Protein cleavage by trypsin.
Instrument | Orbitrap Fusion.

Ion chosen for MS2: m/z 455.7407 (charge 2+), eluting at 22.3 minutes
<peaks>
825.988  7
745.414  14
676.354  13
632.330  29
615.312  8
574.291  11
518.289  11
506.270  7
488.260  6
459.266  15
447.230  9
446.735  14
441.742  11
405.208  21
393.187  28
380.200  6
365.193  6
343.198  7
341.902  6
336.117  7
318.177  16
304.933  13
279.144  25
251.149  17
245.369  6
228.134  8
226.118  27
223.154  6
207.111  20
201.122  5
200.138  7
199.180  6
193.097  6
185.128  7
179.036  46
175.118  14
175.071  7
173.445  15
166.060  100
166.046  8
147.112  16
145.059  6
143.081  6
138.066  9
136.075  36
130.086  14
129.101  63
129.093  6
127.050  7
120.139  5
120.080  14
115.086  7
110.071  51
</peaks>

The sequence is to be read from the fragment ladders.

The 2+ precursor ion, m/z 455.7407, has neutral mass 909.467 Da.

Reading the y ions from the C-terminus, with water plus a proton (19.018) as the start:
y1 147.112: +128.094 = K
y3 318.177: +171.065 = a gap, perhaps G + N
y4 405.208: +87.031 = S
y5 518.289: +113.081 = L/I
y6 632.330: +114.041 = N
y7 745.414: +113.084 = L/I
The last y ion falls 165.06 short of MH+, which corresponds to H with the terminal +27.99

From the N-terminus, the b series, with one proton (1.007) as its origin:
b1 166.060: +165.053 = H with the terminal +27.99
b2 279.144: +113.084 = L/I
b3 393.187: +114.043 = N
b4 506.270: +113.083 = L/I

Combined: [Formyl]-HLNLS[171.065 Da]K. These steps give only the mass of each gap. Read L as L or I.

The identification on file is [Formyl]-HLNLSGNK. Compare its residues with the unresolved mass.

Gap 171.065 -> GN (171.064)
The whole peptide comes to 909.467 Da, against 909.467 measured.

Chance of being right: 0.90
Assigned peaks: 166.060 (b(1)), 129.101 (y(1)-H2O), 110.071 (immonium H), 632.330 (y(6)), 393.187 (b(3)), 279.144 (b(2)), 405.208 (y(4)), 251.149 (a(2)), 147.112 (y(1)), 318.177 (y(3)), 745.414 (y(7)), 130.086 (y(1)-NH3), 446.735 (parent-H2O²⁺), 518.289 (y(5)), 138.066 (a(1)), 447.230 (parent-NH3²⁺), 615.312 (y(6)-NH3), 228.134 (internal LN), 506.270 (b(4)), 200.138 (internal LN-CO), 127.050 (internal SG-H2O), 488.260 (b(4)-H2O), 365.193 (a(3)), 145.059 (internal SG), 201.122 (internal LS)